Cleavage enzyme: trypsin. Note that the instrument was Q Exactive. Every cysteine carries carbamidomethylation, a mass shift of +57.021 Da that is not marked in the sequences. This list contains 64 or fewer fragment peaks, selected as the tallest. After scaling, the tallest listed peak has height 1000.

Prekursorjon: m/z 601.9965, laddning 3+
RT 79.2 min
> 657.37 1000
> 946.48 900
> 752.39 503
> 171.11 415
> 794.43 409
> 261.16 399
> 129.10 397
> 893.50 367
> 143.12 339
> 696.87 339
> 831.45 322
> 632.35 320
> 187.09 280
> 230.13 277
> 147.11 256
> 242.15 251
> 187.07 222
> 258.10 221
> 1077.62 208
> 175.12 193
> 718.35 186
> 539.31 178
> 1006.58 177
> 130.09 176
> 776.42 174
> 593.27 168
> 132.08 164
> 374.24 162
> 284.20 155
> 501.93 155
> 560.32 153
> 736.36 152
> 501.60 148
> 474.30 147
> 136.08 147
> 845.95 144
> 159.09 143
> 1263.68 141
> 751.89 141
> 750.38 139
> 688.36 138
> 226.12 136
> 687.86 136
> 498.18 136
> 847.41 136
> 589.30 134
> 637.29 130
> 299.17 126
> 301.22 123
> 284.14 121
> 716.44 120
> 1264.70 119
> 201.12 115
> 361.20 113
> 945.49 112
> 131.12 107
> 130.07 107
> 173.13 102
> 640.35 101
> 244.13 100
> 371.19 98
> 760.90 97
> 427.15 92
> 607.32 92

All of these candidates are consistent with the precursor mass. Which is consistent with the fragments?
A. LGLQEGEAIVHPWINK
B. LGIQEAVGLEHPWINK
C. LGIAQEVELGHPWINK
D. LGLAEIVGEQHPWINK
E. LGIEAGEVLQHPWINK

Answer: A
The counts of b and y ions that match are 17 for A, 13 for B, 10 for C, 10 for D and 12 for E.

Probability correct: 99%
Assigned peaks: 129.10 y1-H2O+, 130.09 y1-NH3+, 143.12 a2+, 147.11 y1+, 159.09 W immonium, 171.11 b2+, 187.07 internal EG, 242.15 internal LQ, 244.13 y2-NH3+, 261.16 y2+, 284.14 internal PW, 284.20 b3+, 299.17 internal GLQ, 371.19 internal LQE, 374.24 y3+, 539.31 y9++, 560.32 y4+, 632.35 y11++, 640.35 y5-NH3+, 657.37 y5+, 687.86 y12-H2O++, 688.36 y12-NH3++, 696.87 y12++, 751.89 y13-H2O++, 752.39 y13-NH3++, 760.90 y13++, 794.43 y6+, 845.95 y15++, 893.50 y7+, 1006.58 y8+, 1077.62 y9+, 1263.68 y11+